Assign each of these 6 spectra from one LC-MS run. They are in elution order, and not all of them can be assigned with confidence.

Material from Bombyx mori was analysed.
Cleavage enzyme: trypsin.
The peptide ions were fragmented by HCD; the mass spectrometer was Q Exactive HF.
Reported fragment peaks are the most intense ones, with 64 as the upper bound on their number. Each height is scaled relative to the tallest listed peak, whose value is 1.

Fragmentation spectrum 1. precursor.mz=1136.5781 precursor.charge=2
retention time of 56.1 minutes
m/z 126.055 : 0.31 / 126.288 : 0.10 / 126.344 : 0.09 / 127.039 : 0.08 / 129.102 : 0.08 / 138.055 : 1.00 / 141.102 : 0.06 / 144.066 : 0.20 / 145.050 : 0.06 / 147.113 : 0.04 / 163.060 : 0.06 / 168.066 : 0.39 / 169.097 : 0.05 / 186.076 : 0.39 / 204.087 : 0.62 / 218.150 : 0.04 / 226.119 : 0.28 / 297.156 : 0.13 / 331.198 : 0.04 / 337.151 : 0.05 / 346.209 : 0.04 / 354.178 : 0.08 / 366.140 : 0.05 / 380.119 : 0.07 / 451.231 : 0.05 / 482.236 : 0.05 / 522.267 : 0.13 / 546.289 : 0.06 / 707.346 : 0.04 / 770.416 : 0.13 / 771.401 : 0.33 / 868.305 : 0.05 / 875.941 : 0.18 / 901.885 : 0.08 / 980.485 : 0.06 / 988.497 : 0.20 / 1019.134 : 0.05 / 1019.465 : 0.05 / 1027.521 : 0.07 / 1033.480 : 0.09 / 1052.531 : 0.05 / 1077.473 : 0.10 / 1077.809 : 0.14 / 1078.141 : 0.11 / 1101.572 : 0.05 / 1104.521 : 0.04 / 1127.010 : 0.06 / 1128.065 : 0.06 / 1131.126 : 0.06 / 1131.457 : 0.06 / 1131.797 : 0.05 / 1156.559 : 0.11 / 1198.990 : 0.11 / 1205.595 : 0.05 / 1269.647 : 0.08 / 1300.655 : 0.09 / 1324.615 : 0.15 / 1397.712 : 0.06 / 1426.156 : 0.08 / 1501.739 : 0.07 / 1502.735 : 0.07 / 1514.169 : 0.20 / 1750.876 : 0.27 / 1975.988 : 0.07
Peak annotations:
ion	m/z
y1 +K	147.113
y2 +A	218.150
y3 +Q	346.209
y5 +AQ(+0.98)	546.289
y7 +PQ	771.401
y9 +QQ	1027.521
y10 +E	1156.559
y11 +L	1269.647
y12 +Q	1397.712
y15 +PQQ	1750.876
y15(2+)	875.941
y17 +PQ	1975.988
y17(2+)	988.497
y18(2+) +Q	1052.531
b2 +AP	169.097
b3 +Q	297.156
b5 +PQ	522.267
b13	1501.739
y1-18	129.102
a2	141.102
prec-17(2+)	1128.065
int(QPQ)	354.178
int(PQPQ)	451.231
int(QPQQ)	482.236
int(PQPQQQ)	707.346
b13+i	1502.735
Top hit: APQPQPQQQLEQQPQAQ(+0.98)QAK (probable, 90%)

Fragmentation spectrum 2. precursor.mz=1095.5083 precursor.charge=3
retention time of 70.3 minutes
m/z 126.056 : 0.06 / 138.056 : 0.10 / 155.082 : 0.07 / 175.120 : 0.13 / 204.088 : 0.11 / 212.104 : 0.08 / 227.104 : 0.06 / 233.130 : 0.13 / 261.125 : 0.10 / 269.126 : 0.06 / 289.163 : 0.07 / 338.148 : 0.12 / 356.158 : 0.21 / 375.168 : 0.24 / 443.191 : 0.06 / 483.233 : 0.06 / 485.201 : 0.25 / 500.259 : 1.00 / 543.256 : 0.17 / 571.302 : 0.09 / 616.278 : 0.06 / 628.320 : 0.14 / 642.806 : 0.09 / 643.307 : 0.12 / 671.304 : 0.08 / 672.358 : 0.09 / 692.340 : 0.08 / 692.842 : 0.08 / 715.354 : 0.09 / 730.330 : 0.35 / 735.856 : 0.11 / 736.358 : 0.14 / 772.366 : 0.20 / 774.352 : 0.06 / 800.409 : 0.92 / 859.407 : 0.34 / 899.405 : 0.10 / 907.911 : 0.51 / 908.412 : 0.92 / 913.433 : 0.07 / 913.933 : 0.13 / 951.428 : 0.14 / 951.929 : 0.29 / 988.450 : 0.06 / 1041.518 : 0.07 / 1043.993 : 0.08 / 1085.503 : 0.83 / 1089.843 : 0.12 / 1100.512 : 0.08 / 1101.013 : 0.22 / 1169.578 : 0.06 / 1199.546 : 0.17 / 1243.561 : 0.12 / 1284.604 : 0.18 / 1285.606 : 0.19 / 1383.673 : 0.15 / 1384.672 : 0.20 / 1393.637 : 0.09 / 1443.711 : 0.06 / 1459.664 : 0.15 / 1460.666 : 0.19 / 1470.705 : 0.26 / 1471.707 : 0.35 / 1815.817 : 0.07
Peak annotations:
ion	m/z
y1 +R	175.120
y2 +N	289.163
y4 +PN	500.259
y5 +Q	628.320
y6 +S	715.354
y8 +SG	859.407
y9 +E	988.450
y10 +P	1085.503
y10(2+)	543.256
y11 +N	1199.546
y13 +PY	1459.664
y13(2+)	730.330
y18(2+)	907.911
y19(2+) +S	951.428
b4	571.302
b6 +TQ	800.409
b9 +PGS	1041.518
b10 +Q	1169.578
b11 +D	1284.604
b11(2+)	642.806
b12 +V	1383.673
b12(2+)	692.340
b13 +S	1470.705
b13(2+)	735.856
b18(2+)	913.433
b21(2+) +PYN	1100.512
y4-17	483.233
y18-17(2+)	899.405
prec-17(3+)	1089.843
int(PG)	155.082
int(NP)	212.104
int(PE)	227.104
int(PY-28)	233.130
int(PY)	261.125
int(PGGG)	269.126
int(PGGGS)	356.158
int(PYN)	375.168
int(PGSQD)	485.201
b11(2+)+i	643.307
b12(2+)+i	692.842
b13(2+)+i	736.358
y18(2+)+i	908.412
b18(2+)+i	913.933
y19(2+)+i	951.929
b11+i	1285.606
b12+i	1384.672
y13+i	1460.666
b13+i	1471.707
Top hit: (+57.02)-RPPYTQPGSQDVSPGGGSPYNPESGSQPNNR (possible, 50%)

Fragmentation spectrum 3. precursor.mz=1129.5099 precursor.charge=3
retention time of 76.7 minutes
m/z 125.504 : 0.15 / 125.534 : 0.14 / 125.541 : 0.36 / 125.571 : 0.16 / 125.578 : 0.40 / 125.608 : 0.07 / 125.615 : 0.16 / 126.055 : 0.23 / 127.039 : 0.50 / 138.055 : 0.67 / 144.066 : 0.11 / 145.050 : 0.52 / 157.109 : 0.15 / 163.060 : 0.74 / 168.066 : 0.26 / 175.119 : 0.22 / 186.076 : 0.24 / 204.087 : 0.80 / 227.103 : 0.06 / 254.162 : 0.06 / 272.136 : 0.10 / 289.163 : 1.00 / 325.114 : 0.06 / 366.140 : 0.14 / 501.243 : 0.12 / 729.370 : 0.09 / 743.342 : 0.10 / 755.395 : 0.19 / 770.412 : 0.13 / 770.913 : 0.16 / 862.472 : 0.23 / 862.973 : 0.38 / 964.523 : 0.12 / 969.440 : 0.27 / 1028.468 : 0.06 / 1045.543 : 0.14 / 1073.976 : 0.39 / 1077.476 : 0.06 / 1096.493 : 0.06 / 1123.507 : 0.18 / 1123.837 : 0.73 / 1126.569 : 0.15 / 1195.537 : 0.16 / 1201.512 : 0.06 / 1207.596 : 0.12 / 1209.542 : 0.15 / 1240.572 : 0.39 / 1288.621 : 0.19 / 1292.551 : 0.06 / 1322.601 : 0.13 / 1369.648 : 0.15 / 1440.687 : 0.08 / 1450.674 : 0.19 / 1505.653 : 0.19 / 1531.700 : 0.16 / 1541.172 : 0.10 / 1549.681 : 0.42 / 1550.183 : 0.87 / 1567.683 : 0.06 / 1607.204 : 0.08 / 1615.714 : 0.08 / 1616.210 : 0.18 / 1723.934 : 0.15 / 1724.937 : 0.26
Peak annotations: -
Top hit: unknown

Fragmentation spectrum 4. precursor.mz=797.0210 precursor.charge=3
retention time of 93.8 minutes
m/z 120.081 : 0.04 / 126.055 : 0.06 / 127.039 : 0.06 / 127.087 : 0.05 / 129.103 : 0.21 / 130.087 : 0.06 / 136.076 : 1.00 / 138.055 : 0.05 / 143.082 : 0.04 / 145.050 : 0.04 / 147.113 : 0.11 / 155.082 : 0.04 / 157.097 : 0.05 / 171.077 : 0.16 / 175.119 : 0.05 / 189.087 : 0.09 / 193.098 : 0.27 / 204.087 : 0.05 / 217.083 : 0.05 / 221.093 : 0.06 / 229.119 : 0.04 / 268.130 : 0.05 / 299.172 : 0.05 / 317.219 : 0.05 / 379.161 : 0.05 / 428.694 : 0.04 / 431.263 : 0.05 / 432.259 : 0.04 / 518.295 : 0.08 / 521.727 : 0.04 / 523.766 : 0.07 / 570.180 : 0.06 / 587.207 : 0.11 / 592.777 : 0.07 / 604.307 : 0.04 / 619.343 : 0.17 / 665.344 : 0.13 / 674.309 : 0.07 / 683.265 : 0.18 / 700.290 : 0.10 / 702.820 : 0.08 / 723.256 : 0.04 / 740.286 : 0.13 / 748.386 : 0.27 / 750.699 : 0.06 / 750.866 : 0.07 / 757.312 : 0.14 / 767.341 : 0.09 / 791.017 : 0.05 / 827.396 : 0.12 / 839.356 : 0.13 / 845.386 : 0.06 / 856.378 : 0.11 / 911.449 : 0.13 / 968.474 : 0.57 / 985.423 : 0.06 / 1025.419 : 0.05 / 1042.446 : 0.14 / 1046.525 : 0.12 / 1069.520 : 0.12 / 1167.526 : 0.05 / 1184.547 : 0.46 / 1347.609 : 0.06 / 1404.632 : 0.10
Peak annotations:
ion	m/z
y1 +K	147.113
y3 +GI	317.219
y4 +N	431.263
y5 +S	518.295
y6 +T	619.343
y7 +E	748.386
y8 +Y	911.449
y9 +G	968.474
y10 +T	1069.520
y11 +N(+0.98)	1184.547
y11(2+)	592.777
y12 +Y	1347.609
y12(2+)	674.309
y13 +G	1404.632
y13(2+)	702.820
y14(2+) +E	767.341
y16(2+) +GV	845.386
b5	587.207
b6 +I	700.290
b7 +G	757.312
b8 +V	856.378
b9 +E	985.423
b10 +G	1042.446
y1-18	129.103
y1-17	130.087
y11-17	1167.526
b5-17	570.180
b6-17	683.265
b7-17	740.286
b8-17	839.356
b10-17	1025.419
prec-18(3+)	791.017
int(GV)	157.097
int(TS-18)	171.077
int(TS)	189.087
int(GY-28)	193.098
int(N(+0.98)T)	217.083
int(GY)	221.093
int(VE)	229.119
immonium Y	136.076
Top hit: QDNDNIGVEGYN(+0.98)TGYETSNGIK (confident, 99%)

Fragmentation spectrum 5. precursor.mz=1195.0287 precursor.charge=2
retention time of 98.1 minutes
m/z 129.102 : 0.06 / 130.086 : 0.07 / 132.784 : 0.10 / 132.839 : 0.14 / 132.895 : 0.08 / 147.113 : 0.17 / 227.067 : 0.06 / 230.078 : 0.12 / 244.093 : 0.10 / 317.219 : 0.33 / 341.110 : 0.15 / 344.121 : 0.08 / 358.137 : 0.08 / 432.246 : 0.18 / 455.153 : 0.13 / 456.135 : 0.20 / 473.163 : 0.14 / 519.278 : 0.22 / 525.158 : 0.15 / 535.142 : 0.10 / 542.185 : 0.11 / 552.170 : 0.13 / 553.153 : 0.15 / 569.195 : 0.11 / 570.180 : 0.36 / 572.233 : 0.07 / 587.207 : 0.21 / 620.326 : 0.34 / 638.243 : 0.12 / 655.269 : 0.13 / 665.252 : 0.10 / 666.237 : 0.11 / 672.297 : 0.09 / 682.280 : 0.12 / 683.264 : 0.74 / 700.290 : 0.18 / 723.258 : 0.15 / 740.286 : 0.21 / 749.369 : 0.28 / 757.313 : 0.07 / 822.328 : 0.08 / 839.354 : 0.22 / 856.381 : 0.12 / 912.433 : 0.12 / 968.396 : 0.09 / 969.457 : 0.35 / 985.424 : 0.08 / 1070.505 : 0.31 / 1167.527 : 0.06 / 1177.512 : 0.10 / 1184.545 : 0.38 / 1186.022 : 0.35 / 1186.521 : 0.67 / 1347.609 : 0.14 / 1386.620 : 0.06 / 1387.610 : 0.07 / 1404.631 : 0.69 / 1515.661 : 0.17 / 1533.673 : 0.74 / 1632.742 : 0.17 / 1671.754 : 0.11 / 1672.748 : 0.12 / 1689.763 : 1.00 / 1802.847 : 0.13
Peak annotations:
ion	m/z
y1 +K	147.113
y3 +GI	317.219
y4 +N(+0.98)	432.246
y5 +S	519.278
y6 +T	620.326
y7 +E	749.369
y8 +Y	912.433
y9 +G	969.457
y10 +T	1070.505
y11 +N	1184.545
y12 +Y	1347.609
y13 +G	1404.631
y14 +E	1533.673
y15 +V	1632.742
y16 +G	1689.763
y17 +I	1802.847
b2 +QD	244.093
b3 +N	358.137
b4 +D	473.163
b5 +N	587.207
b6 +I	700.290
b7 +G	757.313
b8 +V	856.381
b9 +E	985.424
y1-18	129.102
y1-17	130.086
y11-17	1167.527
y13-18	1386.620
y13-17	1387.610
y14-18	1515.661
y16-18	1671.754
y16-17	1672.748
b2-17	227.067
b3-17	341.110
b4-18	455.153
b4-17	456.135
b5-18	569.195
b5-17	570.180
b6-18	682.280
b6-17	683.264
b7-17	740.286
b8-17	839.354
b9-17	968.396
a6	672.297
prec-18(2+)	1186.022
prec-17(2+)	1186.521
int(DN)	230.078
int(NDN)	344.121
Top hit: QDNDNIGVEGYNTGYETSN(+0.98)GIK (confident, 99%)

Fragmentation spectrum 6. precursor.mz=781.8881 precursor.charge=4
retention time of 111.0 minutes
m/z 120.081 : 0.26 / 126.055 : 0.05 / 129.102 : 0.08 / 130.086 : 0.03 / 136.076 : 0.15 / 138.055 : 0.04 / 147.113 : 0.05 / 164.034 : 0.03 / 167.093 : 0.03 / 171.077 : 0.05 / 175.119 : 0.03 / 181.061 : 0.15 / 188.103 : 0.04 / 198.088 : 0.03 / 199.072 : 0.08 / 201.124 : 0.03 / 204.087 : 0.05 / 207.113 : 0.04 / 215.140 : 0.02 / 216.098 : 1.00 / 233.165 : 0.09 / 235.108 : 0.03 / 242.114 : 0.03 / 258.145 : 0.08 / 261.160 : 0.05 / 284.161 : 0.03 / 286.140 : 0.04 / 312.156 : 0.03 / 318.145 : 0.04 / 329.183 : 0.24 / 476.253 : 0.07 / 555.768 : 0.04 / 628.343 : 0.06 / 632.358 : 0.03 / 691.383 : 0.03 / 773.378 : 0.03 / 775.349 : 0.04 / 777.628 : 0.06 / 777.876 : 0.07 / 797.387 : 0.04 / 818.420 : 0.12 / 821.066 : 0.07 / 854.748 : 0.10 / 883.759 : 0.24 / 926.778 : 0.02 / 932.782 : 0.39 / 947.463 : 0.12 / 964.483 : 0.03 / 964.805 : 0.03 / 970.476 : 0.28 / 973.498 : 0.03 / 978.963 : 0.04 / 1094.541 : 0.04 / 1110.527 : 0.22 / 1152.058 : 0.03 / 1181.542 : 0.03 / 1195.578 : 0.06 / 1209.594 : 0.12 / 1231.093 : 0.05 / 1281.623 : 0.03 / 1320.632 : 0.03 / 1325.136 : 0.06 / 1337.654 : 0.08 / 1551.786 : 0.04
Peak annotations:
ion	m/z
y1 +K	147.113
y5	632.358
y7 +GE	818.420
y8 +E	947.463
y9 +Y	1110.527
y9(2+)	555.768
y10 +V	1209.594
y11 +Q	1337.654
y13 +TI	1551.786
y16(2+) +H(+57.02)TV	973.498
y18(2+) +NQ	1094.541
y19(2+) +D	1152.058
y20(2+) +S	1195.578
y20(3+)	797.387
y21(2+) +A	1231.093
y21(3+)	821.066
y22(2+) +T	1281.623
y22(3+)	854.748
y24(3+) +FS	932.782
y25(3+) +I	970.476
b2 +SQ	216.098
b3 +I	329.183
b4 +F	476.253
b23(2+)	1325.136
b23(3+)	883.759
y1-18	129.102
y1-17	130.086
y11-17	1320.632
y16-18(2+)	964.483
b2-18	198.088
b2-17	199.072
b3-17	312.156
a2	188.103
prec-17(4+)	777.628
int(TV)	201.124
int(FS-28)	207.113
int(TI)	215.140
int(IF-28)	233.165
int(FS)	235.108
int(IF)	261.160
immonium F	120.081
immonium Y	136.076
prec-17(4+)+i	777.876
Top hit: SQIFSTASDNQH(+57.02)TVTIQVYEGERPMTK (likely, 70%)